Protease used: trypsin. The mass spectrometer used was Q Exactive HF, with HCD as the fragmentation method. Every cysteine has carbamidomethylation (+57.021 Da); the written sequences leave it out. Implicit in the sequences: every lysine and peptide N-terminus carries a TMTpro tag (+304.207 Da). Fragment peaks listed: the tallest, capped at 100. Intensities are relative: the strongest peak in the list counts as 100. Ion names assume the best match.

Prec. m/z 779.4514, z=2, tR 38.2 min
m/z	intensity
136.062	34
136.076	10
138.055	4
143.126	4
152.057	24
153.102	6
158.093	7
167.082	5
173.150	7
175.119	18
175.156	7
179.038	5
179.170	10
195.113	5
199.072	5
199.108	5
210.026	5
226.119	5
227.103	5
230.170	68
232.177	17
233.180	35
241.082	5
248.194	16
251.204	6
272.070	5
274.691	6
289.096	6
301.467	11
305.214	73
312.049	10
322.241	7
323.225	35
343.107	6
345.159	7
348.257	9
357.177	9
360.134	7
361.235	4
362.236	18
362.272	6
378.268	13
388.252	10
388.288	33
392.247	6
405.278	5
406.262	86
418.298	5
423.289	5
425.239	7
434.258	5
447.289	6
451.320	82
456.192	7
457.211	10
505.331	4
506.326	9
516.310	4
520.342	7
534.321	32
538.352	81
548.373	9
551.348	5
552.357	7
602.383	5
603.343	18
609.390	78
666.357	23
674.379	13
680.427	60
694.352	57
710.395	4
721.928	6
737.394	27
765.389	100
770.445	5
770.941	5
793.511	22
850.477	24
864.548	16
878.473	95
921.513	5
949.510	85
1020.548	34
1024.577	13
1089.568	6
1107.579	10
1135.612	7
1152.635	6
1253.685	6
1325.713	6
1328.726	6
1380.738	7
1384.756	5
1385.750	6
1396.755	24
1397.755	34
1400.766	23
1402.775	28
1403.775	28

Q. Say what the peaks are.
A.
y1 +K	451.320
y2 +S	538.352
y3 +A	609.390
y4 +A	680.427
y5 +L	793.511
y6 +A	864.548
y7 +C	1024.577
y8 +Q	1152.635
b1 +T	406.262
b2 +Q	534.321
b3 +C	694.352
b4 +A	765.389
b5 +L	878.473
b6 +A	949.510
b7 +A	1020.548
b8 +S	1107.579
y2-H2O	520.342
y5-H2O^2	388.252
y8-NH3	1135.612
b2-H2O	516.310
b8-H2O	1089.568
a1	378.268
a2	506.326
a3	666.357
a4	737.394
a5	850.477
a6	921.513
p-H2O^2	770.445
p-NH3^2	770.941
internal-QC	289.096
internal-CAL	345.159
internal-QCA	360.134
intact tag	305.214

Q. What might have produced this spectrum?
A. TQCALAASK [near certain]